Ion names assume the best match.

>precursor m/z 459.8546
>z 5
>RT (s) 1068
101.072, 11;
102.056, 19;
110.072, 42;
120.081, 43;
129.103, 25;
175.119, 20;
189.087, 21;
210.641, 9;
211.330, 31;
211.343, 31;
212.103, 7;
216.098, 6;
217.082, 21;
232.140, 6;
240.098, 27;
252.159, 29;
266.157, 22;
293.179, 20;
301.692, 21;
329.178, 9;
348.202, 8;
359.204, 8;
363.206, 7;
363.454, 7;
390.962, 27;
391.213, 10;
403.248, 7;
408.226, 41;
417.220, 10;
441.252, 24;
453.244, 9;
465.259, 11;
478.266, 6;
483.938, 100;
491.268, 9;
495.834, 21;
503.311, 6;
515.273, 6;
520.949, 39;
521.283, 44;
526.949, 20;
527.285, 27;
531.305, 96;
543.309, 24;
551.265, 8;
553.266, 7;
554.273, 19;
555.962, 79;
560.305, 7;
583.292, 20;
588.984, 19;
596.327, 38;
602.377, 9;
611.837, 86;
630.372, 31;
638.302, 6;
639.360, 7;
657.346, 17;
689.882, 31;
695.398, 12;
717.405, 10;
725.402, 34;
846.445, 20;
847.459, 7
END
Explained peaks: 175.119 is y1 | 232.140 is y2 | 596.327 is y6 | 695.398 is y7 | 348.202 is y7^2 | 465.259 is y9^2 | 543.309 is y10^2 | 611.837 is y11^2 | 408.226 is y11^3 | 441.252 is y12^3 | 689.882 is y13^2 | 725.402 is y14^2 | 483.938 is y14^3 | 526.949 is y15^3 | 555.962 is y16^3 | 588.984 is y17^3 | 403.248 is b3 | 531.305 is b4 | 266.157 is b4^2 | 630.372 is b5 | 717.405 is b6 | 359.204 is b6^2 | 846.445 is b7 | 503.311 is a4 | 602.377 is a5 | 189.087 is int. SE-CO | 217.082 is int. SE | 391.213 is int. PHVG | 101.072 is imm(Q) | 102.056 is imm(E) | 110.072 is imm(H) | 120.081 is imm(F) | 527.285 is y15^3 M+1
Best candidate: FRVQVSEAGVHRPHVGGIHGR
Confidence in the match: 0.99
Mods: none
Elemental formula: C100H159N37O26
Calculated monoisotopic mass: 2294.2257 Da
Precursor mass error: +4.7 ppm
Intensity explained: 66%
Bond coverage: 14 of 20
From protein: E3 ubiquitin-protein ligase UHRF2 (UHRF2, Q96PU4)
Residues: 461-481
Protein's organism: Homo sapiens
Stretches of unproven order: F1-V3, P13-H14, G16-H19

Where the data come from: Sample from Homo sapiens. Deep site-specific mapping of SUMO2/3 acceptor lysines in human U2OS cells using a lysine-deficient (K0) SUMO enrichment strategy, with analysis of co-modification by phosphorylation and other PTMs. Replicate preparations in several series were analysed both unfractionated and as peptide fractions. Conditions of this sample: strain: U2OS; material: cells; method: Q Exactive HF; fraction: F6. enzyme=trypsin. Fragmentation technique: HCD.